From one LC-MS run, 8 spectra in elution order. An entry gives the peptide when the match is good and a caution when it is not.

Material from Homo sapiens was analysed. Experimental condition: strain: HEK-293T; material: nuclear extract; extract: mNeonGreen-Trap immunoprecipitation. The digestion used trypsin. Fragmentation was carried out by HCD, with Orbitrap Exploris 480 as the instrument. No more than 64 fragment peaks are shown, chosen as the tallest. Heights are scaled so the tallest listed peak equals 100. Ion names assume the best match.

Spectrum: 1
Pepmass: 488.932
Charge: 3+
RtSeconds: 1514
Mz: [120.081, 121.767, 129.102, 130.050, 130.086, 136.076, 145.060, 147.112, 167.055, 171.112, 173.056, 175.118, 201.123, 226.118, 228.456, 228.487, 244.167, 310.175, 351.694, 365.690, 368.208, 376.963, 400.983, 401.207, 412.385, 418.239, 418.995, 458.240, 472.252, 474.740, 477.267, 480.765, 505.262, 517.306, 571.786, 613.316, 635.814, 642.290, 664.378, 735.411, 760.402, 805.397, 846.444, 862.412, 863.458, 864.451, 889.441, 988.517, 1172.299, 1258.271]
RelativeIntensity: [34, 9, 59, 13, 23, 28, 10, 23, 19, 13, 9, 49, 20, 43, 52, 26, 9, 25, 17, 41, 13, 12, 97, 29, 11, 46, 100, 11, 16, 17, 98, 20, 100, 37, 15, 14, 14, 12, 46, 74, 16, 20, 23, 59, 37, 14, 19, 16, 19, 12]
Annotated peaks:
m/z 175.12: y1+ +R
m/z 365.69: y6++
m/z 401.21: y7++ +A
m/z 505.26: y9++ +HA
m/z 171.11: b2+ +GL
m/z 664.38: b7+
m/z 735.41: b8+ +A
m/z 368.21: b8++
m/z 244.17: a3+
Leading candidate: GLTLAHAASLPEER (65%); or VDPAAFQAVFDRK via the M+1 peak (10%)
The evidence is split between these peptides.
Observed mass: 1463.774 Da

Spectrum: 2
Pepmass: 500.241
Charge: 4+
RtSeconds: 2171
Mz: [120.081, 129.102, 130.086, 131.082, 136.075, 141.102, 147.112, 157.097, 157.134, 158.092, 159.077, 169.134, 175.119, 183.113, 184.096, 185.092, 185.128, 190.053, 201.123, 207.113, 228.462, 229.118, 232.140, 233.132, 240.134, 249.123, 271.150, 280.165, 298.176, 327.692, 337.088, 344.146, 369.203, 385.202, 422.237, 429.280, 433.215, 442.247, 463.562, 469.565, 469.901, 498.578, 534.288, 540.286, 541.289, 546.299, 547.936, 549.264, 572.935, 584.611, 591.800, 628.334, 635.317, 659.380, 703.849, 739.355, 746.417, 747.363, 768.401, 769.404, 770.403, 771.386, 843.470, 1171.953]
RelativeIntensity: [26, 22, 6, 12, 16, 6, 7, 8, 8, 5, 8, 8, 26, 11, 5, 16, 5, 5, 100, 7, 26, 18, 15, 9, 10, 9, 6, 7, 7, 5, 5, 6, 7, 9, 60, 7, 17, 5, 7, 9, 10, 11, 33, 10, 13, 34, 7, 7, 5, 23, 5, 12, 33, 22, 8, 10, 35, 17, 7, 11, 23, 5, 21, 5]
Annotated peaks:
m/z 175.12: y1+ +R
m/z 369.20: y3+ +GH
m/z 534.29: y9++
m/z 591.80: y10++ +D
m/z 635.32: y11++ +S
m/z 703.85: y12++ +H
m/z 469.57: y12+++
m/z 747.36: y13++ +S
m/z 498.58: y13+++
m/z 229.12: b2+ +DL
m/z 158.09: y1-NH3+
m/z 233.13: y4-NH3++
m/z 201.12: a2+
m/z 120.08: F immonium
m/z 469.90: y12+++ iso1
Leading candidate: DLEFSHSDSRDQVIGHR (99%)
Share of listed intensity explained: 35%
Cleavages seen: 8 of 16
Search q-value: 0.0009
Taxon: Homo sapiens
Observed mass: 1996.935 Da
Order taken from the database: D1-L2, E3-F4, S9-I14, G15-H16

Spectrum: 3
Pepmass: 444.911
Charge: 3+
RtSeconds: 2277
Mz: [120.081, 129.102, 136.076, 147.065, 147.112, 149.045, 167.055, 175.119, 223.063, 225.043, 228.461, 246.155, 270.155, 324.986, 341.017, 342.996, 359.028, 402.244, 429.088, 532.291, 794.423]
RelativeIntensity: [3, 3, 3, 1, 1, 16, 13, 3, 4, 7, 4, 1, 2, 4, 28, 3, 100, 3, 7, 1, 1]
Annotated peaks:
m/z 175.12: y1+ +R
m/z 402.24: y3+ +LN
m/z 270.16: y4++ +H
m/z 532.29: b4+
m/z 794.42: b6+ +VY
m/z 120.08: F immonium
m/z 136.08: Y immonium
Leading candidate: IFRDVYHLNR (90%)
Share of listed intensity explained: 8%
Cleavages seen: 4 of 9
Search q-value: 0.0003
Taxon: Homo sapiens
Observed mass: 1331.711 Da
Order taken from the database: I1-D4, V5-Y6, L8-N9

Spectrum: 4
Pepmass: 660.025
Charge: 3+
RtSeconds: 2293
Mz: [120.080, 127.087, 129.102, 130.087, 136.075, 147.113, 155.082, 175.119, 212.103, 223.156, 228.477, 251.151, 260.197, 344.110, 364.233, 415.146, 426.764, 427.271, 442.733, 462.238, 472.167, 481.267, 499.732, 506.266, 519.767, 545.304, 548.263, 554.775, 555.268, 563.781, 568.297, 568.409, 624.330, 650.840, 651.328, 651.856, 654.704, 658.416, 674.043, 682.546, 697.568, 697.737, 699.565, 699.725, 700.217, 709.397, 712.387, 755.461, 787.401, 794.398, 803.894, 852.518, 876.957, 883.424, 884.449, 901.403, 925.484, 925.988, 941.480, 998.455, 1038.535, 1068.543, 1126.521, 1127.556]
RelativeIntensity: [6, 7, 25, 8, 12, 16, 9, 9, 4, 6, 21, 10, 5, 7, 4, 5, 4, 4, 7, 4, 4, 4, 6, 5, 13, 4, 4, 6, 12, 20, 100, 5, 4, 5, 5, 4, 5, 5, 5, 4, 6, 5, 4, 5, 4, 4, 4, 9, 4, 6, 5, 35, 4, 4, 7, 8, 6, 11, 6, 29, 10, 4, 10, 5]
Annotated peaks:
m/z 147.11: y1+ +K
m/z 260.20: y2+ +L
m/z 658.42: y6+
m/z 755.46: y7+ +P
m/z 852.52: y8+ +P
m/z 426.76: y8++
m/z 876.96: y16++
m/z 925.48: y17++ +P
m/z 506.27: b9++
m/z 563.78: b10++ +D
m/z 129.10: y1-H2O+
m/z 130.09: y1-NH3+
m/z 554.78: b10-H2O++
m/z 555.27: b10-NH3++
m/z 794.40: b15-H2O++
m/z 925.99: y17++ iso1
Leading candidate: KPAQSRLDDDPPPSTLLK (90%)
Share of listed intensity explained: 30%
Cleavages seen: 8 of 17
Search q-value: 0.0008
Taxon: Homo sapiens
Observed mass: 1977.053 Da
Order taken from the database: A3-D9, P13-L16

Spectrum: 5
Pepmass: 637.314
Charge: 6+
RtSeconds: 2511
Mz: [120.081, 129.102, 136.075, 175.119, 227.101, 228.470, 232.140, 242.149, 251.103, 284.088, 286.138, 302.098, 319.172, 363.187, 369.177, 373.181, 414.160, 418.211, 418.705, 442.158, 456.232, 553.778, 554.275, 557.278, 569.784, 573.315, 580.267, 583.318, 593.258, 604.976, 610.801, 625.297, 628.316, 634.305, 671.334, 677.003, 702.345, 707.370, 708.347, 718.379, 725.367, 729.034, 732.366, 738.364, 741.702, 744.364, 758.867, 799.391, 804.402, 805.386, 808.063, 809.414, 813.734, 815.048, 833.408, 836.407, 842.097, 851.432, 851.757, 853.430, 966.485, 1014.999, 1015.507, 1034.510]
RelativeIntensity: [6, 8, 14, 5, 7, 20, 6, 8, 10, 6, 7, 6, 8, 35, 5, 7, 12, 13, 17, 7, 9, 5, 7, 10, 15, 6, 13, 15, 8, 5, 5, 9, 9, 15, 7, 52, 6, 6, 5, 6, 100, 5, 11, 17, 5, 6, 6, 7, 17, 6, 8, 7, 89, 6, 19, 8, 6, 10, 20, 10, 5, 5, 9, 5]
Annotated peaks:
m/z 175.12: y1+ +R
m/z 319.17: y3+ +GS
m/z 456.23: y4+ +H
m/z 557.28: y5+ +T
m/z 628.32: y6+ +A
m/z 725.37: y7+ +P
m/z 363.19: y7++
m/z 853.43: y8+ +Q
m/z 569.78: y11++ +GDL
m/z 634.31: y12++ +E
m/z 373.18: b3+ +TDR
m/z 583.32: b5+ +PL
m/z 809.41: b7+ +PE
m/z 554.28: b14+++
m/z 1015.00: b17++ +RPD
m/z 677.00: b17+++
m/z 738.36: b19+++ +PS
m/z 813.73: b21+++ +PE
m/z 851.43: b22+++ +I
m/z 708.35: y7-NH3+
m/z 836.41: y8-NH3+
m/z 418.21: y8-H2O++
m/z 418.71: y8-NH3++
m/z 625.30: y12-H2O++
m/z 227.10: int. PE
m/z 242.15: int. LQ
m/z 284.09: int. EGD-H2O
m/z 286.14: int. GDL
m/z 302.10: int. EGD
m/z 136.08: Y immonium
m/z 1015.51: b17++ iso1
Leading candidate: TDRPLPENPYHSRPRPDPSPEIEGDLQPATHGSR (90%)
Share of listed intensity explained: 66%
Cleavages seen: 16 of 33
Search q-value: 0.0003
Taxon: Homo sapiens
Observed mass: 3817.840 Da
Order taken from the database: T1-R3, P4-L5, P6-E7, N8-P14, R15-D17, P18-S19, P20-E21, G24-L26, G32-S33

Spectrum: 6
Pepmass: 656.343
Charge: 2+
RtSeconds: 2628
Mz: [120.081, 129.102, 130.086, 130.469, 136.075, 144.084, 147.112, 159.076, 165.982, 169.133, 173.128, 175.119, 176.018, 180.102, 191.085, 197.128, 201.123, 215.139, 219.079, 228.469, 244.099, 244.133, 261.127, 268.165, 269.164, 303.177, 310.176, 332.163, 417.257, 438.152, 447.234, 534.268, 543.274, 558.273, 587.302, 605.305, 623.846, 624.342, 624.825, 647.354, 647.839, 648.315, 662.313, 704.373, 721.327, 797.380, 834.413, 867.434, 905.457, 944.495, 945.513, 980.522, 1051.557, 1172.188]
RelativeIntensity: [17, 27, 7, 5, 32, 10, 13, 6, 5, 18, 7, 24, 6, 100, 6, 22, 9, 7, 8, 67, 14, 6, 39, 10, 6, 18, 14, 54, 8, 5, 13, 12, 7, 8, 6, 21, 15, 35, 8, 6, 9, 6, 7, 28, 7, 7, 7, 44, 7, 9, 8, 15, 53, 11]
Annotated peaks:
m/z 147.11: y1+ +K
m/z 310.18: y2+ +Y
m/z 447.23: y3+ +H
m/z 534.27: y4+ +S
m/z 605.31: y5+ +A
m/z 704.37: y6+ +V
m/z 867.43: y7+ +Y
m/z 980.52: y8+ +L
m/z 1051.56: y9+ +A
m/z 261.13: b2+ +LM(+15.99)
m/z 332.16: b3+ +A
m/z 129.10: y1-H2O+
m/z 130.09: y1-NH3+
m/z 197.13: b2-CH4SO+
m/z 268.17: b3-CH4SO+
m/z 624.34: precursor-CH4SO++
m/z 136.08: Y immonium
Leading candidate: LM(+15.99)ALYVASHYK (99%)
Share of listed intensity explained: 48%
Cleavages seen: 9 of 10
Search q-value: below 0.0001
Taxon: Homo sapiens
Observed mass: 1310.671 Da
Order taken from the database: L1-M2

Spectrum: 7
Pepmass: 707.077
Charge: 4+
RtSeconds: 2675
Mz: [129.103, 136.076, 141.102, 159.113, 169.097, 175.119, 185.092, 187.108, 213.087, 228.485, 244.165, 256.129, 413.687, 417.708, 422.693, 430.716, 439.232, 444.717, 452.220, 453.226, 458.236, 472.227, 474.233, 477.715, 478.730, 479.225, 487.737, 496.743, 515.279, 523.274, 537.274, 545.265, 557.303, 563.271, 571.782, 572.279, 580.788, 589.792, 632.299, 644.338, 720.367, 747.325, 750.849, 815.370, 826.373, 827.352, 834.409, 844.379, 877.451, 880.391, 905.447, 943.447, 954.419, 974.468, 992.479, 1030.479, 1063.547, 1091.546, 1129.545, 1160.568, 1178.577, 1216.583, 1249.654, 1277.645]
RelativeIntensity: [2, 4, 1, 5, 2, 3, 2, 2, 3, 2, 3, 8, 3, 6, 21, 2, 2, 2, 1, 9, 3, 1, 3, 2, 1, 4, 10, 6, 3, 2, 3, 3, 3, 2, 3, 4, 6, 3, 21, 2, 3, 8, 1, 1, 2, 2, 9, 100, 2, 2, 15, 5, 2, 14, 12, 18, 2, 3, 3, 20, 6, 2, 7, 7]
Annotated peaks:
m/z 244.17: y2+ +PK
m/z 515.28: y5+ +PSS
m/z 750.85: y13++
m/z 815.37: y14++ +E
m/z 954.42: b9+
m/z 477.72: b9++
m/z 129.10: y1-H2O+
Leading candidate: KTAHNSEADLEESFNEHELEPSSPK (90%)
Share of listed intensity explained: 3%
Cleavages seen: 5 of 24
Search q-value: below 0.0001
Taxon: Homo sapiens
Observed mass: 2824.279 Da
Order taken from the database: K1-D9, L10-E11, S13-E20, P21-S23, P24-K25
Probably mixed in: ALRTDYNASVSVPDSSGPER (3+), giving y1+ 175.12, y4+ 458.24, y5+ 545.27, b5+ 557.30, y6+ 632.30, b6+ 720.37, y7+ 747.33, b7+ 834.41, y8+ 844.38, b8+ 905.45, y9+ 943.45, b9+ 992.48, y10+ 1030.48, b10+ 1091.55, y11+ 1129.55, b11+ 1178.58, y12+ 1216.58, b12+ 1277.65

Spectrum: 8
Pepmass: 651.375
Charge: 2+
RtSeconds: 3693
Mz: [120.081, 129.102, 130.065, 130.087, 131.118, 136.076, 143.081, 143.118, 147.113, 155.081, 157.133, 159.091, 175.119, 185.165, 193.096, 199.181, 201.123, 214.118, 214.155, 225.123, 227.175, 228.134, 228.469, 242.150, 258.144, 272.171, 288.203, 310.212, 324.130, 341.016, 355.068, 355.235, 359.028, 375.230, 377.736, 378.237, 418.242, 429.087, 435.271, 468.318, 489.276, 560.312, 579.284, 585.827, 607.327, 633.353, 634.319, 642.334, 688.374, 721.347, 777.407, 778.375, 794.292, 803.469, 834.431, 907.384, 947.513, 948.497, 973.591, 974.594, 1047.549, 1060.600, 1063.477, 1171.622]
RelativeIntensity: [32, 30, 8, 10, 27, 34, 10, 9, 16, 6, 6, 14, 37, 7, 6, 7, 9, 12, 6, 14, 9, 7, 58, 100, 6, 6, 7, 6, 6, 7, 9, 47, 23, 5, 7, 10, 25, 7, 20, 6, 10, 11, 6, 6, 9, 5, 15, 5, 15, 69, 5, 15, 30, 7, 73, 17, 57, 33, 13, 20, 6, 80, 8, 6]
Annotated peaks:
m/z 175.12: y1+ +R
m/z 418.24: y4+ +ATA
m/z 634.32: y6+ +TD
m/z 721.35: y7+ +S
m/z 834.43: y8+ +I
m/z 947.51: y9+ +L
m/z 1060.60: y10+ +L
m/z 242.15: b2+ +IQ
m/z 355.24: b3+ +L
m/z 468.32: b4+ +L
m/z 1171.62: y11-NH3+
m/z 585.83: y11-H2O++
m/z 225.12: b2-NH3+
m/z 214.16: a2+
m/z 199.18: int. LL-CO
m/z 201.12: int. IS
m/z 227.18: int. LL
Leading candidate: IQLLISTDATAR (99%)
Share of listed intensity explained: 48%
Cleavages seen: 7 of 11
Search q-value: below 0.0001
Taxon: Homo sapiens
Observed mass: 1300.735 Da
Order taken from the database: I1-Q2, T7-D8, A9-A11